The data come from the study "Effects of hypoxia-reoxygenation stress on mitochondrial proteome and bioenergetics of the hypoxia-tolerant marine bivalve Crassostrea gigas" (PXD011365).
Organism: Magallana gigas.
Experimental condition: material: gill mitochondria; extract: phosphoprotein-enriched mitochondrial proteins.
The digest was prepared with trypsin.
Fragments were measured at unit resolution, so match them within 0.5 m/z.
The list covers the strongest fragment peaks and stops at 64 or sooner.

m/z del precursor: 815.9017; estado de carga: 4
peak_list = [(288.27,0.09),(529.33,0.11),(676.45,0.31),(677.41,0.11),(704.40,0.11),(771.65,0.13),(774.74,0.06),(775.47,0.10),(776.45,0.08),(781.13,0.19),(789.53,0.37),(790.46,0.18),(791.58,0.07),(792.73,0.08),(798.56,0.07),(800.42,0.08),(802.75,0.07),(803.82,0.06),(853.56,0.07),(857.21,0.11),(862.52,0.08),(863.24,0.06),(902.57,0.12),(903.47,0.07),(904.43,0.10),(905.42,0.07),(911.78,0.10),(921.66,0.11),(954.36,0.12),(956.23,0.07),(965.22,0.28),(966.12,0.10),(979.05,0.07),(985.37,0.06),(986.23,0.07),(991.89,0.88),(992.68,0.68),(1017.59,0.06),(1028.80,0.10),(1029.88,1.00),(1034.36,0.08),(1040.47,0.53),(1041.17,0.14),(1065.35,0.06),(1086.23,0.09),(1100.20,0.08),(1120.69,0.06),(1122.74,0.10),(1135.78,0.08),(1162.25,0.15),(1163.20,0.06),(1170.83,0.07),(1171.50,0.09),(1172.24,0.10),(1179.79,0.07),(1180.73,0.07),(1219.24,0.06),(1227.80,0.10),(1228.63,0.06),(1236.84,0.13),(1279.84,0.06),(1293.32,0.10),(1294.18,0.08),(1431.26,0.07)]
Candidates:
  AAFDDAIAELDSLSEESYKDSTLIM[Oxidation]QLLR - near certain, 99%
PTMs: oxidation on M25
Calculated mass: 3259.5806 Da
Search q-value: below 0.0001
Identified fragments:
ion	m/z
y27³⁺	1040.47
y6	789.53
y5	676.45
y16²⁺	965.22
y6 iso1	790.46
b23²⁺	1236.84
y7	902.57
b7	704.40
y15²⁺	921.66
y5 iso1	677.41
y14²⁺	857.21
y4	529.33
y19²⁺	1122.74
b23-H2O²⁺	1227.80
b8	775.47
b19²⁺	1028.80
b9	904.43
b24²⁺	1293.32
y2	288.27
b20²⁺	1086.23
y13²⁺	792.73
y7 iso1	903.47
b9 iso1	905.42
b21-H2O²⁺	1120.69
b10	1017.59
y18²⁺	1065.35